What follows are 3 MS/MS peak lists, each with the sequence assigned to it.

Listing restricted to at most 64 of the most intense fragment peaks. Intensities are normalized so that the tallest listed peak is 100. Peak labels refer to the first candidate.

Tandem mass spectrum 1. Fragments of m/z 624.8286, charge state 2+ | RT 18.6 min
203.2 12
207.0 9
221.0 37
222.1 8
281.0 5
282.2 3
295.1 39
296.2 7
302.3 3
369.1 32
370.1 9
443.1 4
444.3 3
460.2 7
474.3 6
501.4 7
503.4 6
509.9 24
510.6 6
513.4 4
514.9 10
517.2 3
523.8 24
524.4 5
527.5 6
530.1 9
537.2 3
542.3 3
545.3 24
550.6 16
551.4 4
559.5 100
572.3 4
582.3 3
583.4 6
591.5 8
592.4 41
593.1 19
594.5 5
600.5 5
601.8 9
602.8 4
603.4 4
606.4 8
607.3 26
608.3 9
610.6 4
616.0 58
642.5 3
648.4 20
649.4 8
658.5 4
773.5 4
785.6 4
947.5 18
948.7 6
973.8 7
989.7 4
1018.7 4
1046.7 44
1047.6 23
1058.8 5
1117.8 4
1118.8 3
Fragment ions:
203.2,y2 +AL
302.3,y3 +V
658.5,y6 +KDI
773.5,y7 +D
973.8,y9 +SL
947.5,b8
1046.7,b9 +V
523.8,b9++
559.5,b10++ +A
616.0,precursor-H2O++
948.7,b8 iso1
1047.6,b9 iso1
Candidate sequences:
1) M(ox)QSLDKDIVAL (confidence 0.99)
Mods: oxidation on M1
Molecular formula: C53H93N13O19S
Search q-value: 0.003
Organism: Mus musculus

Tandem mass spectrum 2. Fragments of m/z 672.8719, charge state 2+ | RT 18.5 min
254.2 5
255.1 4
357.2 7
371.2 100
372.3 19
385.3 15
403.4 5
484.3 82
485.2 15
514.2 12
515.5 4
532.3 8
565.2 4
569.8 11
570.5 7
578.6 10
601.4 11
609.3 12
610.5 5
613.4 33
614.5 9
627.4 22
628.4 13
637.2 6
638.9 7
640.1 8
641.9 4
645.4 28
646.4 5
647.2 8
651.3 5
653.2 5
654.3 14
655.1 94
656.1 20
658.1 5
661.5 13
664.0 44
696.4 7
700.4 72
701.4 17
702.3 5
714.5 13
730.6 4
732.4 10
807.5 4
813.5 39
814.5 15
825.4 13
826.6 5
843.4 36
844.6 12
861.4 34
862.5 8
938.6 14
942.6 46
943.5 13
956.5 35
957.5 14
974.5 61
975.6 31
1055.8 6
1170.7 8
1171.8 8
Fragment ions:
403.4,y3 +LN(deam)R
532.3,y4 +E
732.4,y6 +IS
861.4,y7 +E
974.5,y8 +I
371.2,b3 +EIK
484.3,b4 +I
613.4,b5 +E
813.5,b7 +IS
942.6,b8 +E
1170.7,b10 +LN(deam)
385.3,y3-H2O
514.2,y4-H2O
601.4,y5-H2O
664.0,precursor-H2O++
372.3,b3 iso1
485.2,b4 iso1
614.5,b5 iso1
814.5,b7 iso1
862.5,y7 iso1
943.5,b8 iso1
975.6,y8 iso1
Candidate sequences:
1) EIKIEISELN(deam)R (confidence 0.95)
Mods: deamidation on N10
Molecular formula: C58H101N15O21
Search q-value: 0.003
Organism: Homo sapiens

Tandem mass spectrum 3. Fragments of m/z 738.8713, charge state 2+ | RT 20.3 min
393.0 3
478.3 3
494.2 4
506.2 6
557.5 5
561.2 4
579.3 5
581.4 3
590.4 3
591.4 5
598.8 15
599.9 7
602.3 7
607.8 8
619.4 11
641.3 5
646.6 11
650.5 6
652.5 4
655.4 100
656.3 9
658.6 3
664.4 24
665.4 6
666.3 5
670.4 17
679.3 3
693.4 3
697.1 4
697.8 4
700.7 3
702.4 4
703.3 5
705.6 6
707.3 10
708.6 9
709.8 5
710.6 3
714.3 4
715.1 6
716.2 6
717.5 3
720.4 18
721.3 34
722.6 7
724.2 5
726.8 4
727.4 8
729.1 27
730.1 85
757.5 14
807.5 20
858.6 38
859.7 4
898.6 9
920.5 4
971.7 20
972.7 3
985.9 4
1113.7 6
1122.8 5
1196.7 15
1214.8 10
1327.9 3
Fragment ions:
579.3,y5
693.4,y6 +N
807.5,y8 +GG
920.5,y9 +L
557.5,b5
670.4,b6 +L
727.4,b7 +G
898.6,b9 +GN
1113.7,b11 +SQ
1214.8,b12 +T
1327.9,b13 +I
652.5,b6-H2O
1196.7,b12-H2O
730.1,precursor-H2O++
Candidate sequences:
1) LLQDSLGGNSQTIM (confidence 0.99)
Mods: none
Molecular formula: C61H105N17O23S
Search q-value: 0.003

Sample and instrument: Species of origin: Mus musculus. Proteins were proteolysed with trypsin. For these measurements the instrument was Orbitrap Exploris 480 and fragmentation was done by CID. Fragment m/z values are accurate only to about 0.5.